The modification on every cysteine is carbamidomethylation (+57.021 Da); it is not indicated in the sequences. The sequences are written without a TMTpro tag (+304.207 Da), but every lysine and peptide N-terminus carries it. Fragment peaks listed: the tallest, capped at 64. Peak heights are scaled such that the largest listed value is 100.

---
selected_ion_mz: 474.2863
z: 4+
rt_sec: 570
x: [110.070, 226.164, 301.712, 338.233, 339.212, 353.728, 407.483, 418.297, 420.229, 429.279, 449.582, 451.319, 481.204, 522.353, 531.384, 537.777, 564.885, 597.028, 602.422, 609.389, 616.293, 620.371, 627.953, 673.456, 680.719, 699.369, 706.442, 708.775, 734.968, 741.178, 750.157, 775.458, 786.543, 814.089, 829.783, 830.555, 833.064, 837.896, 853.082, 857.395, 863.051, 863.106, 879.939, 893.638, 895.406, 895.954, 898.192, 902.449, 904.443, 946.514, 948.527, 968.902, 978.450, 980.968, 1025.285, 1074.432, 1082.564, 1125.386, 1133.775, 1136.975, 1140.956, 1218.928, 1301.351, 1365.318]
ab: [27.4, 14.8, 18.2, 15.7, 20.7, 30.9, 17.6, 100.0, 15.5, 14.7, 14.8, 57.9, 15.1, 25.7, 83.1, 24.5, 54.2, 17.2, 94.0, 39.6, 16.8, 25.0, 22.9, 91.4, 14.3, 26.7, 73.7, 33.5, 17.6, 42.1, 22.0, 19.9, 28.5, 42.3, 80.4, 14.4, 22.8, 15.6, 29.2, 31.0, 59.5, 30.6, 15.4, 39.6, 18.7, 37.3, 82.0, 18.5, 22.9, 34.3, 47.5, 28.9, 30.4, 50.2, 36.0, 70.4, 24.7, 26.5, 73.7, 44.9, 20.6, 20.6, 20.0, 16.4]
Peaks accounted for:
mz,ion
451.319,y1
226.164,y1^2+
522.353,y2
609.389,y3
706.442,y4
353.728,y4^2+
418.297,b1
531.384,b2
602.422,b3
673.456,b4
786.543,b5
775.458,y5-H2O
Likeliest peptide: LLAALGGNSSPSAK
P(correct): 99%
Monoisotopic mass: 1893.1181 Da; Precursor mass error: -1.0 ppm; Matched intensity: 29%; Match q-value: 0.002; Species: Homo sapiens; Peptide ends: one end was not made by the enzyme; Residues the ladder does not order: G6-S10

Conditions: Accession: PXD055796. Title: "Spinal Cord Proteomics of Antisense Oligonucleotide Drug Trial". The biological material was derived from Homo sapiens. Recorded for this sample: run type: fraction series; material: spinal cord tissue; extract: high-pH reversed-phase peptide fraction; fraction: 43. Proteins were subjected to digestion with trypsin. Instrument: Orbitrap Astral (fragmentation by HCD).